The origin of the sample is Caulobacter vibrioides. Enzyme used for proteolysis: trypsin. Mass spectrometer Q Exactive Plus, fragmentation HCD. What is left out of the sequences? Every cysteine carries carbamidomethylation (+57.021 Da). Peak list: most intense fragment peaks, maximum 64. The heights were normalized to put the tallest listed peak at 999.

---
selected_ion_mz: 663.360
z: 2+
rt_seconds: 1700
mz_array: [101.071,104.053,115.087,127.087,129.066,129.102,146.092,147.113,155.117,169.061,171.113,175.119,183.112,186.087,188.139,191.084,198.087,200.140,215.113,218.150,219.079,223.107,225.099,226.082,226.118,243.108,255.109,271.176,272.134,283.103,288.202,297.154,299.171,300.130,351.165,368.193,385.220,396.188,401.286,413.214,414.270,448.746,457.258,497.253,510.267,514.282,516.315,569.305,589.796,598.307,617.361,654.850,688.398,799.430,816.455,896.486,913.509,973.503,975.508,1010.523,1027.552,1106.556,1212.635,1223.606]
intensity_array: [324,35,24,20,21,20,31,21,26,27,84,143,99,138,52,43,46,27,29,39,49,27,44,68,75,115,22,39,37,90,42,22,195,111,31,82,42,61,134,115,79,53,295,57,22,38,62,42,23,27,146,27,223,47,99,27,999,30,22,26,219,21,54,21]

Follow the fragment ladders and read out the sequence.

Precursor (2+) at m/z 663.360: neutral mass 1324.705 Da.

Start at 19.018 (water plus a proton) and follow the y series from the C-terminus:
y1 175.119: +156.101 = R
y2 288.202: +113.083 = L/I
y3 401.286: +113.084 = L/I
y4 516.315: +115.029 = D
y5 617.361: +101.046 = T
y6 688.398: +71.037 = A
y7 816.455: +128.057 = Q
y8 913.509: +97.054 = P
y9 1027.552: +114.043 = N
y11 1212.635: +185.083 = a gap that may be A + N, or G + Q (this step gives no order)
From the last y ion up to MH+: 113.08 = L/I

b ions, from the N-terminus, starting at a proton (1.007):
b2 171.113: +170.106 = a gap that may be A + V, or G + L/I (this step gives no order)
b3 299.171: +128.058 = Q
b4 413.214: +114.043 = N
b5 510.267: +97.053 = P

Between the cleavages of b 171.113 and y 1212.635, by the precursor mass: 57.03 = G

Matched to IGQNPQATDLIR, 1324.710 Da calc. Caveat: nothing in these steps tells L from I.

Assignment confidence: 0.99
Peak assignments:
101.071  immonium Q
171.113  b2
175.119  y1
186.087  int. GQ
215.113  int. QN-CO
226.118  int. PQ
243.108  int. QN
271.176  a3
288.202  y2
297.154  int. PQA
299.171  b3
300.130  int. GQN
385.220  a4
396.188  b4-NH3
401.286  y3
413.214  b4
448.746  y8-NH3++
457.258  y8++
510.267  b5
514.282  y9++
516.315  y4
569.305  y10-H2O++
598.307  y11-NH3++
617.361  y5
654.850  precursor-NH3++
688.398  y6
799.430  y7-NH3
816.455  y7
896.486  y8-NH3
913.509  y8
1010.523  y9-NH3
1027.552  y9
1212.635  y11